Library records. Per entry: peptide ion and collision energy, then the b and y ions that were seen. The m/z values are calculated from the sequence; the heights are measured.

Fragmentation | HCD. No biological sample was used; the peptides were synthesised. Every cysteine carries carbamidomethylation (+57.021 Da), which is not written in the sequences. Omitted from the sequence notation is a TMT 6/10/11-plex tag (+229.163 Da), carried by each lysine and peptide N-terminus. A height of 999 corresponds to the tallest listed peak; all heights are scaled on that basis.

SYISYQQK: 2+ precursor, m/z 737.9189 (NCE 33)
317.20|490 [b1]
376.28|999 [y1]
480.27|579 [b2]
504.33|450 [y2]
593.35|529 [b3]
632.39|310 [y3]
680.38|410 [b4]
795.46|240 [y4]
843.45|230 [b5]
882.49|709 [y5]
971.50|320 [b6]
995.57|350 [y6]
1099.56|260 [b7]

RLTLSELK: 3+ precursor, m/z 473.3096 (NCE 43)
193.64|240 [b1++]
245.18|20 [y2++]
250.18|30 [b2++]
300.71|140 [b3++]
357.25|60 [b4++]
376.28|999 [y1]
386.27|140 [b1]
400.76|130 [b5++]
409.76|20 [y5++]
465.28|310 [b6++]
489.36|629 [y2]
499.36|30 [b2]
521.83|60 [b7++]
600.40|130 [b3]
618.40|170 [y3]
705.43|280 [y4]
713.49|40 [b4]
800.52|50 [b5]
818.52|40 [y5]
919.57|20 [y6]
929.56|150 [b6]
1032.65|20 [y7]
1042.65|20 [b7]

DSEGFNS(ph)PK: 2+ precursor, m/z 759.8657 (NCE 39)
345.20|330 [b1]
376.28|350 [y1]
432.23|130 [b2]
473.33|999 [y2]
561.27|220 [b3]
618.29|180 [b4]
765.36|160 [b5]
879.40|180 [b6]

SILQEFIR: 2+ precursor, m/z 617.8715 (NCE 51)
175.12|799 [y1]
288.20|100 [y2]
317.20|789 [b1]
430.29|999 [b2]
435.27|160 [y3]
543.37|769 [b3]
564.31|40 [y4]
671.43|430 [b4]
692.37|40 [y5]
800.47|130 [b5]
805.46|30 [y6]
918.54|10 [y7]

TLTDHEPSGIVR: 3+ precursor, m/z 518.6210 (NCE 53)
175.12|759 [y1]
274.19|120 [y2]
331.22|959 [b1]
399.22|80 [b5++]
444.29|519 [y4]
531.32|240 [y5]
545.35|240 [b3]
628.38|360 [y6]
660.38|999 [b4]

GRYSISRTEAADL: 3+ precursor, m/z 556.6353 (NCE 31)
132.10|999 [y1]
222.15|666 [b2++]
247.13|999 [y2]
711.39|333 [b11++]
768.90|666 [b12++]